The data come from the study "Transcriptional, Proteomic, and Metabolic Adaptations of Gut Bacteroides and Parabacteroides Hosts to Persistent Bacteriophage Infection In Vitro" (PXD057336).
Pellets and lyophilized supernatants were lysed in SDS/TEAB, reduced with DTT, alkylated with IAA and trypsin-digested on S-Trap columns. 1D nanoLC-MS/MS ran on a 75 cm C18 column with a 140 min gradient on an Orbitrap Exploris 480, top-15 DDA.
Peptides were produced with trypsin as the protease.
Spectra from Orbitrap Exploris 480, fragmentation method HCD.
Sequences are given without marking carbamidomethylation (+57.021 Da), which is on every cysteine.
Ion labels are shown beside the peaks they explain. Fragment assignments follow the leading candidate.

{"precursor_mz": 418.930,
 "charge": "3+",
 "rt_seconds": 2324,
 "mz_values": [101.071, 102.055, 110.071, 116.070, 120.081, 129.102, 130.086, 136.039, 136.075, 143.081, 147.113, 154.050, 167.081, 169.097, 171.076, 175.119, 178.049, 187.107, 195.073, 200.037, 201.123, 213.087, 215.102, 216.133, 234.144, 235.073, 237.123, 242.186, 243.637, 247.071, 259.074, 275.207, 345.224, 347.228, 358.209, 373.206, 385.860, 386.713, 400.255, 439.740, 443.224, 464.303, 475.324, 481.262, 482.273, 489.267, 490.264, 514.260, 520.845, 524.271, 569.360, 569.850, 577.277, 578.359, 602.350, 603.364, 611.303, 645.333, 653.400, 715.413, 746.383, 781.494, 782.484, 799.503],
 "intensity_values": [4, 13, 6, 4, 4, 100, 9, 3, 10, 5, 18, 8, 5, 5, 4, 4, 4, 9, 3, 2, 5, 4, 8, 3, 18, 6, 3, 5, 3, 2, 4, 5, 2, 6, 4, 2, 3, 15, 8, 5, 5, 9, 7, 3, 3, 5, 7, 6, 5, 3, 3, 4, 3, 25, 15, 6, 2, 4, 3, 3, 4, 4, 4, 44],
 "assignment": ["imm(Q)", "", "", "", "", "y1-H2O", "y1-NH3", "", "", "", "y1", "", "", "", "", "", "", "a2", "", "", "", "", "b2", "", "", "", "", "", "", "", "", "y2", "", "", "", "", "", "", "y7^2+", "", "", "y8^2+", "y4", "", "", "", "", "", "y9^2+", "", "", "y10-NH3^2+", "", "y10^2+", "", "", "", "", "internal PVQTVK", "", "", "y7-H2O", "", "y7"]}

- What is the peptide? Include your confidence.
  VDLKPVQTVKK [99%]

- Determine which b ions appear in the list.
  b2.